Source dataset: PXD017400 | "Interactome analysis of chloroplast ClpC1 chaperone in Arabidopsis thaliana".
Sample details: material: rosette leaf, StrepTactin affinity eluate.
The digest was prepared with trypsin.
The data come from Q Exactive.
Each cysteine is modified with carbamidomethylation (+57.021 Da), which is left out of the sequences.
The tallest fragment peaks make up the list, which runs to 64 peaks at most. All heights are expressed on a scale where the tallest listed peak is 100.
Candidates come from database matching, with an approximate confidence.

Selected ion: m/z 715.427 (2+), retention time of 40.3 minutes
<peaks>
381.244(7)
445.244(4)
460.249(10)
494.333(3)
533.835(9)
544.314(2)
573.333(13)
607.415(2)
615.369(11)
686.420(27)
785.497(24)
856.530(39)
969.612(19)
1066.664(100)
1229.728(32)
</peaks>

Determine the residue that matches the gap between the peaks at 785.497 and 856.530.
The gap is 71.033, which matches alanine (A), residue mass 71.037.

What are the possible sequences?
  TVYPLAVILSPTR (99%)

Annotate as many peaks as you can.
{"y4+": 460.249, "y5+": 573.333, "y6+": 686.420, "y7+": 785.497, "y8+": 856.530, "y9+": 969.612, "y10+": 1066.664, "y10++": 533.835, "y11+": 1229.728, "y11++": 615.369, "YPLA internal": 445.244, "PLAVI internal": 494.333, "PLAVIL internal": 607.415}